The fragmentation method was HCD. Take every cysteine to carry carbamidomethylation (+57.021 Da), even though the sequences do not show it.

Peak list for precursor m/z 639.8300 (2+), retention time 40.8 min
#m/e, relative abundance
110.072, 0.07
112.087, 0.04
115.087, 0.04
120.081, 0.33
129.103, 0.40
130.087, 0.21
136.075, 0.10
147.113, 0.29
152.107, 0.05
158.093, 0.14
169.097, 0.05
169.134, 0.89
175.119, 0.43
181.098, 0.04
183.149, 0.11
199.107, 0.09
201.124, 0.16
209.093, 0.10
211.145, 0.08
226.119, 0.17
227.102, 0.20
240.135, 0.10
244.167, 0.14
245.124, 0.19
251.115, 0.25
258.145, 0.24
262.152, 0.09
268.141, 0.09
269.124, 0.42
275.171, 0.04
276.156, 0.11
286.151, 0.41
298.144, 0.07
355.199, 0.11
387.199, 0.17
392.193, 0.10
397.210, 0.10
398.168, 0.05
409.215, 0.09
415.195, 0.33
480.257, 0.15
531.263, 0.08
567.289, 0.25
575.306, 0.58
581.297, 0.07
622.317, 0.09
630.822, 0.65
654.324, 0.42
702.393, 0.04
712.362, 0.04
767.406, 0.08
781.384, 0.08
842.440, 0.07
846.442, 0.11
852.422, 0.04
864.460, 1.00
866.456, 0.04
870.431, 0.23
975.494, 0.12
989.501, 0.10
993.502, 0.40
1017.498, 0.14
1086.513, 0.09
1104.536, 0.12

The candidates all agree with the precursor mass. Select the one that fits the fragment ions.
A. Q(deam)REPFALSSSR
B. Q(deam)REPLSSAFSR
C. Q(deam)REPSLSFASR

It is B, Q(deam)REPLSSAFSR. b and y ions matched: 10 for A, 15 for B and 13 for C.

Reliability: 0.90
Fragment ions: 864.460: y8; 630.822: precursor-H2O(2+); 575.306: y10(2+); 175.119: y1; 269.124: b2-NH3; 654.324: y6; 286.151: b2; 993.502: y9; 415.195: b3; 120.081: Imm-F; 567.289: y5; 870.431: b8; 227.102: internal EP; 245.124: y2-NH3; 387.199: a3; 201.124: internal LS; 480.257: y4; 1017.498: b9; 158.093: y1-NH3; 975.494: y9-H2O; 1104.536: b10; 846.442: y8-H2O; 183.149: internal PL-CO; 209.093: internal EP-H2O; 392.193: y3-NH3; 989.501: a9; 262.152: y2; 199.107: internal EP-CO; 268.141: b2-H2O; 767.406: y7; 781.384: b7-H2O; 211.145: internal PL; 842.440: a8; 398.168: b3-NH3; 112.087: Imm-R-NH3; 712.362: b6; 852.422: b8-H2O